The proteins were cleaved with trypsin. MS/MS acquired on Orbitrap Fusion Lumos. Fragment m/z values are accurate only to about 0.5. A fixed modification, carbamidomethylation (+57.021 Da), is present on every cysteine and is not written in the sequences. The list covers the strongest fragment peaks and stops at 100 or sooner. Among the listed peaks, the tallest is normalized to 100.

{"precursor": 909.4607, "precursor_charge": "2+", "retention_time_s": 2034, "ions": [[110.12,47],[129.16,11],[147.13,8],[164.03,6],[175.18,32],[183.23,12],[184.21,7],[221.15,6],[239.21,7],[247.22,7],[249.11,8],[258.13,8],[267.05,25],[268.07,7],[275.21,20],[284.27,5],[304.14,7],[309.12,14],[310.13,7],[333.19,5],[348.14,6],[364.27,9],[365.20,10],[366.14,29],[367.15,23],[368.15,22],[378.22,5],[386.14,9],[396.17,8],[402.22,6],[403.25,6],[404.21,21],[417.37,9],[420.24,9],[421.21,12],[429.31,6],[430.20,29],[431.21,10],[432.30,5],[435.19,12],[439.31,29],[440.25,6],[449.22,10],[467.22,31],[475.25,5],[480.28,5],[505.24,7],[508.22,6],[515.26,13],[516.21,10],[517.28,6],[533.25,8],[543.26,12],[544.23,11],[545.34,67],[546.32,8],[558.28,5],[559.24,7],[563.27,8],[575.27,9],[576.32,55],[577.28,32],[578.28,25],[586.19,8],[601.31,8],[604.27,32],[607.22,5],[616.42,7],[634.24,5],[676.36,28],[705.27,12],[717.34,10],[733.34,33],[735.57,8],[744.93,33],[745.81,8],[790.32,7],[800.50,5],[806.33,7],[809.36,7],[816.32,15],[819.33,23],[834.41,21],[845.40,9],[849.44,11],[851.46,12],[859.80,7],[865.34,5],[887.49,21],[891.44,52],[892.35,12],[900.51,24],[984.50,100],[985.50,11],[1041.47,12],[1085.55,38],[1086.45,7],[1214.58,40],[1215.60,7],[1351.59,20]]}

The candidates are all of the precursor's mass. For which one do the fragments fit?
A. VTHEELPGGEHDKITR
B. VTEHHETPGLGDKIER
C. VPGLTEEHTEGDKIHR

The answer is B, VTEHHETPGLGDKIER.

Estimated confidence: 99%
Explained peaks:
- y1 +R, 175.18
- y2 +E, 304.14
- y3 +I, 417.37
- y4 +K, 545.34
- y6 +GD, 717.34
- y8 +GL, 887.49
- y9 +P, 984.50
- y10 +T, 1085.55
- y10^2+, 543.26
- y11 +E, 1214.58
- y12 +H, 1351.59
- y12^2+, 676.36
- y13^2+ +H, 744.93
- y14^2+ +E, 809.36
- b4, 467.22
- b5 +H, 604.27
- b6 +E, 733.34
- b7 +T, 834.41
- b2-H2O, 183.23
- b4-H2O, 449.22
- b5-H2O, 586.19
- b7-H2O, 816.32
- a4, 439.31
- a5, 576.32
- a6, 705.27
- a7, 806.33
- precursor-H2O^2+, 900.51
- imm(H), 110.12
- y4 isotope, 546.32
- y9 isotope, 985.50
- y10 isotope, 1086.45
- y11 isotope, 1215.60